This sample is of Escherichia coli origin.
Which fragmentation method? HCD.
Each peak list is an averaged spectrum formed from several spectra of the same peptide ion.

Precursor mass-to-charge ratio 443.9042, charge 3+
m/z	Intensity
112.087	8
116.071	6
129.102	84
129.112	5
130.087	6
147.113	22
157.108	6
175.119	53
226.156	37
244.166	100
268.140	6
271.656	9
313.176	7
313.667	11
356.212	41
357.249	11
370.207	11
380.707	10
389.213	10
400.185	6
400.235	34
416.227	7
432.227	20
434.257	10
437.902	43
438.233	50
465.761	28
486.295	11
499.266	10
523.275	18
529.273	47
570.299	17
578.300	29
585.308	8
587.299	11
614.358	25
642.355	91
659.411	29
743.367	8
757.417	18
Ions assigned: y1 +R 175.119 | y3 +VD 389.213 | y7^2 380.707 | y8^2 +A 416.227 | y9^2 +V 465.761 | y10^2 +D 523.275 | b4 499.266 | b5 +A 570.299 | b11^2 578.300 | y1-18 157.108 | y5-17 585.308 | b2-17 268.140 | precursor-18^3 437.902 | precursor-17^3 438.233 | R-17 immonium 112.087 | R immonium 129.112
Plausible peptides:
1) QRDVATGGRVDR	near certain, 99%
Mods: none; Formula: C52H92N22O19; Share of listed intensity explained: 32%; Backbone bonds with an ion: 6 of 11; Source protein: Large ribosomal subunit protein bL31 (rpmE, P0A7M9); Location: 48-59; Species: Escherichia coli